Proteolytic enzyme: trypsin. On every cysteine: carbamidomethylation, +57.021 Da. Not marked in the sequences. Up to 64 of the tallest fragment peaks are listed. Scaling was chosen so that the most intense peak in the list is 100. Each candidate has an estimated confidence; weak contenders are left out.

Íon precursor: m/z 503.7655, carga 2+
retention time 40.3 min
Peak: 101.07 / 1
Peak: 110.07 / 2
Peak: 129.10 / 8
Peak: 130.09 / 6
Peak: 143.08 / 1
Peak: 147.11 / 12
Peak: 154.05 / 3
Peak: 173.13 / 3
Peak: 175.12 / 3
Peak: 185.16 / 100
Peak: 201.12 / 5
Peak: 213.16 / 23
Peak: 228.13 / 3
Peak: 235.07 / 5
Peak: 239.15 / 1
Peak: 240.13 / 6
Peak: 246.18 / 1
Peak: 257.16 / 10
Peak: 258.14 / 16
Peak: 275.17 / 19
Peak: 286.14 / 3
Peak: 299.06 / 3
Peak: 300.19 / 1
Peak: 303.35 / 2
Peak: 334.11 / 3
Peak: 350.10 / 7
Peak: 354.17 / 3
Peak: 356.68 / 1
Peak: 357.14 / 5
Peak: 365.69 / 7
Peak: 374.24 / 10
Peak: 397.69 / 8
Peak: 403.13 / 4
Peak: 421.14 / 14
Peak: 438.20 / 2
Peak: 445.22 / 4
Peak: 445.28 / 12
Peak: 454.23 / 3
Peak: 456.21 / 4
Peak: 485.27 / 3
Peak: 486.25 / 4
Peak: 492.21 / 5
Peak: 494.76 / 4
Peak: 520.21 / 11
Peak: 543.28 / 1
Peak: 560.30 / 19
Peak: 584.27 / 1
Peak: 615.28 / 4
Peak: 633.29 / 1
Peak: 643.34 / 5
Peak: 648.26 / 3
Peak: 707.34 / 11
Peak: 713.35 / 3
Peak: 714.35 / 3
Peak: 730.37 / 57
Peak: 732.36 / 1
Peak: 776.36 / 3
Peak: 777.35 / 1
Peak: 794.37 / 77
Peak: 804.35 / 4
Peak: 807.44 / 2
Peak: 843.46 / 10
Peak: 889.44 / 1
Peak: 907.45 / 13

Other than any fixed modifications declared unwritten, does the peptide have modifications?
Yes, list oxidation on M4.

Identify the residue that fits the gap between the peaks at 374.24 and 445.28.
The match is alanine (A): gap 71.04, residue mass 71.04.

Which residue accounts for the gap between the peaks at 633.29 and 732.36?
The residue mass of valine (V) is 99.07, which matches the gap of 99.07.

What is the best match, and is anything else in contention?
VLSM(ox)DAVQK (confidence 0.99)

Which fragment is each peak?
a2 185.16; y7 794.37; y7-CH4SO 730.37; b2 213.16; y5 560.30; y2 275.17; y2-NH3 258.14; int. SM(ox)DA 421.14; y8 907.45; y4 445.28; y1 147.11; y6 707.34; y3 374.24; y2-H2O 257.16; y8-CH4SO 843.46; y1-H2O 129.10; y7++ 397.69; y7-CH4SO++ 365.69; int. SM(ox)D 350.10; y1-NH3 130.09; int. LS 201.12; y6-CH4SO 643.34; int. SM(ox) 235.07; b6-H2O 615.28; y8-H2O++ 445.22; p-H2O++ 494.76; y8++ 454.23; int. LS-CO 173.13; int. DAV 286.14; y7-H2O 776.36; y6++ 354.17; int. M(ox)DA 334.11; int. VQ 228.13; b7-H2O 714.35; b3 300.19; imm(Q) 101.07; y7-NH3 777.35; y5-NH3 543.28; y8-H2O 889.44; b7 732.36; b6 633.29